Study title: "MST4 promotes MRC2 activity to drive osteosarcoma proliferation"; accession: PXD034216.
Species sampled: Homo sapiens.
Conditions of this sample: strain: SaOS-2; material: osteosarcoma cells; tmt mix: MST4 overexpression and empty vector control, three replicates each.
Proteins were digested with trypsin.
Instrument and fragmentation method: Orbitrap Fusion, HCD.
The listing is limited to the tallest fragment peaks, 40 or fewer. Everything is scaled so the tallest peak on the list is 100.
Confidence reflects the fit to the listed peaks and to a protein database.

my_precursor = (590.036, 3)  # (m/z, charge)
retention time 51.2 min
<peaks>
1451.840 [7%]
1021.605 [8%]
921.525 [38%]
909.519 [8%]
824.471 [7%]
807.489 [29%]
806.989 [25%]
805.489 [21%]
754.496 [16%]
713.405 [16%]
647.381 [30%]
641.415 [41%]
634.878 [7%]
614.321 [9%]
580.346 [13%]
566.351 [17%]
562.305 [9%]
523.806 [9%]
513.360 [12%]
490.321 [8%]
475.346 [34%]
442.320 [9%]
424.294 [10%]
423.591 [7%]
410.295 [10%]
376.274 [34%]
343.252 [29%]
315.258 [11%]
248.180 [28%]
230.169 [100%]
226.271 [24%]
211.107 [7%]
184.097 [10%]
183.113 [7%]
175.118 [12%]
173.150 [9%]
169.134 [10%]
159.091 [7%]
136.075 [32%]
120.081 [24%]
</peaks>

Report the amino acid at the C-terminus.
Lysine (K)

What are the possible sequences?
[TMT6plex]-LFK[TMT6plex]PSFDVK[TMT6plex]
Confidence: confident

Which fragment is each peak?
376.274 [y1+], 475.346 [y2+], 824.471 [y5+], 921.525 [y6+], 343.252 [b1+], 490.321 [b2+], 424.294 [b3++], 647.381 [b7++], 315.258 [a1+], 120.081 [imm. F], 230.169 [tag ion]

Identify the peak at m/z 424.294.
That peak, m/z 424.294, is b3++: the first 3 residues (LFK), charge 2+.

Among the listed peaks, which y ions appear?
y1, y2, y5 and y6.

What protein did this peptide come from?
DNA topoisomerase 2-binding protein 1 (TOPBP1, Q92547), residues 832 to 840.